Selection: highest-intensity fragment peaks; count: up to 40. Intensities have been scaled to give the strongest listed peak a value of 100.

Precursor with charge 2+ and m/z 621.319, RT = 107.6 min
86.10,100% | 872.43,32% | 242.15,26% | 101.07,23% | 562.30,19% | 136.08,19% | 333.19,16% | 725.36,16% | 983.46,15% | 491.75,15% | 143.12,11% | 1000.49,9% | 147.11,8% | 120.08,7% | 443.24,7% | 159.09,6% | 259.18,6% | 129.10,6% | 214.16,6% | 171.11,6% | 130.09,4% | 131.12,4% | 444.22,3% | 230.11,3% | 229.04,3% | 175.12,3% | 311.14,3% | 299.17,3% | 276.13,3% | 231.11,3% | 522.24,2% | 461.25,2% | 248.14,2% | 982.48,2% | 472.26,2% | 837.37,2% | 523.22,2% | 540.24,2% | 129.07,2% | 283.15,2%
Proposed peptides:
#1 AGIQFYTQWK (prob. 99%)
PTMs: none
Protein: Probable methylmalonate-semialdehyde/malonate-semialdehyde dehydrogenase [acylating], mitochondrial (alh-8, P52713)
Protein positions: 491-500
Neutral mass: 1240.623 Da
Order not shown by the fragments: A1-G2
Fragment annotation: {"86.10": "L/I immonium", "101.07": "a2", "120.08": "F immonium", "129.07": "b2", "129.10": "y1-H2O", "130.09": "y1-NH3", "136.08": "Y immonium", "143.12": "internal GI-CO", "147.11": "y1", "159.09": "W immonium", "171.11": "internal GI", "214.16": "a3", "230.11": "internal TQ", "242.15": "b3", "248.14": "internal QF-CO", "276.13": "internal QF", "283.15": "internal FY-CO", "299.17": "internal GIQ", "311.14": "internal FY", "333.19": "y2", "443.24": "y3-H2O", "444.22": "y3-NH3", "461.25": "y3", "491.75": "y7-H2O 2+", "562.30": "y4", "725.36": "y5", "872.43": "y6", "982.48": "y7-H2O", "983.46": "y7-NH3", "1000.49": "y7"}

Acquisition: Source organism: Caenorhabditis elegans. Conditions of this sample: material: whole animals, neuronal proteins labelled by TurboID; genotype: pan-neuronal pkc-1(A160E) gain of function; pan-neuronal TurboID; time: young adult; extract: streptavidin-enriched proteins, total peptides. The protein sample was treated with trypsin for digestion. For these measurements the instrument was Q Exactive HF and fragmentation was done by HCD.